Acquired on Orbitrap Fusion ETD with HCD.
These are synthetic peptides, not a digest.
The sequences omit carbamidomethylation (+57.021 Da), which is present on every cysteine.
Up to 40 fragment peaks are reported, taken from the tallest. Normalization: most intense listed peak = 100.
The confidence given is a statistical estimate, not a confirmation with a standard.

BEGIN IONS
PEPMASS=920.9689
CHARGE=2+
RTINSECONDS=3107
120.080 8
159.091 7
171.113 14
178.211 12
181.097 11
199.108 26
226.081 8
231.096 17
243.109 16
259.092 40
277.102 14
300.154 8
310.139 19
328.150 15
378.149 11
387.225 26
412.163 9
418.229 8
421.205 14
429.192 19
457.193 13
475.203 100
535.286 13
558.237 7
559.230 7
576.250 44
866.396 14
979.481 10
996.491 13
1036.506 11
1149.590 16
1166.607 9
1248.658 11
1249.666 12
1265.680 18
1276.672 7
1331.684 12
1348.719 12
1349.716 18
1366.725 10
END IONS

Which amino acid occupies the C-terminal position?
The residue is glutamate (E).

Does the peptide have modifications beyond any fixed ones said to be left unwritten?
No, nothing to report.

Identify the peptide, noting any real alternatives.
QNWFLGHLGLVTPTEE
Certainty: 0.99

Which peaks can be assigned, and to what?
| m/z | ion |
|---|---|
| 120.080 | imm F |
| 159.091 | imm W |
| 171.113 | internal LG |
| 181.097 | internal TP-H2O |
| 199.108 | internal TP |
| 226.081 | b2-NH3 |
| 231.096 | internal TE |
| 243.109 | b2 |
| 259.092 | y2-H2O |
| 277.102 | y2 |
| 300.154 | internal TPT |
| 310.139 | internal PTE-H2O |
| 328.150 | internal PTE |
| 378.149 | y3 |
| 412.163 | b3-NH3 |
| 429.192 | b3 |
| 457.193 | y4-H2O |
| 475.203 | y4 |
| 559.230 | b4-NH3 |
| 576.250 | b4 |
| 866.396 | b7-NH3 |
| 979.481 | b8-NH3 |
| 996.491 | b8 |
| 1036.506 | b9-NH3 |
| 1149.590 | b10-NH3 |
| 1166.607 | b10 |
| 1248.658 | b11-NH3 |
| 1249.666 | b11-NH3 isotope |
| 1265.680 | b11 |
| 1348.719 | b12-H2O |
| 1349.716 | b12-H2O isotope |
| 1366.725 | b12 |

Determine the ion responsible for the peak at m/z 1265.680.
mz=1265.680; ion=b11; description=the first 11 residues (QNWFLGHLGLV), charge 1+

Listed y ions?
y2, y3 and y4.

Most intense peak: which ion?
The peak at m/z 475.203 comes from y4, that is, the last 4 residues (PTEE), charge 1+.

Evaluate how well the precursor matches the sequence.
The error is +4.2 ppm, given a calculated m/z of 920.9651.